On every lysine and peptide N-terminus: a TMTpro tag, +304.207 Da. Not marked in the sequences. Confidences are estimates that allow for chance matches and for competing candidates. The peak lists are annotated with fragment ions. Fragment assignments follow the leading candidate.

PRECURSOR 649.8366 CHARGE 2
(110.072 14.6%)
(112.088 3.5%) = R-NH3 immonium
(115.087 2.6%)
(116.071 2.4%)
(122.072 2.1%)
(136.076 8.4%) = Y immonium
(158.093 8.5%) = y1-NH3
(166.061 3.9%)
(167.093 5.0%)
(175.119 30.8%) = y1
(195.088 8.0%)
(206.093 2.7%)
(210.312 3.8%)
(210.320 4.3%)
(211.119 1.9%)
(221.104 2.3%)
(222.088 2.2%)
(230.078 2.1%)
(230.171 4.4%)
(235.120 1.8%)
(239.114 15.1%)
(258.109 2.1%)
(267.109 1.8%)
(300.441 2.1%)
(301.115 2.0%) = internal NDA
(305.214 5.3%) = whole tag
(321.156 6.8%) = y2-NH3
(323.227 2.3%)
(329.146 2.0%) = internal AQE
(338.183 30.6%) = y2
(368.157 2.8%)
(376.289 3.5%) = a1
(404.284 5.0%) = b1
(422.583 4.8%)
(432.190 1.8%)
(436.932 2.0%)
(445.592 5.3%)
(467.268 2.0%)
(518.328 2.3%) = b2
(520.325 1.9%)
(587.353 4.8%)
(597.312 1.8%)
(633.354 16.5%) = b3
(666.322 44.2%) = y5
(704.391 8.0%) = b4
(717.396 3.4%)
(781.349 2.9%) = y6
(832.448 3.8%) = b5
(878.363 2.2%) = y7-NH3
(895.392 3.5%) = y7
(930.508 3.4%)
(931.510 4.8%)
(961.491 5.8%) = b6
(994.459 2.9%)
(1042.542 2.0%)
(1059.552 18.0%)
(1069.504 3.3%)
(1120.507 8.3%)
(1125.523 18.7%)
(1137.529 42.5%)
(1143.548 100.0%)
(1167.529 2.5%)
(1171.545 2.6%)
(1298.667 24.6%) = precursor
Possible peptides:
* VNDAQEYR: very strong
Modified residues: only the fixed ones; Chemical formula: C49[13C]7H88N14[15N]2O19; Precursor mass error: -0.1 ppm; Matched intensity: 40%; Cleavages seen: 7 of 7; Protein's organism: Homo sapiens; Precursor neutral mass: 1297.659 Da

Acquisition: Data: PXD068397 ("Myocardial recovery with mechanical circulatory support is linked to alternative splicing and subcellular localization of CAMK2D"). Sampled organism(s): Homo sapiens. Protease: trypsin. Measured on Q Exactive HF-X. Processing: isotope clusters collapsed and converted to charge 1; other peaks left as measured.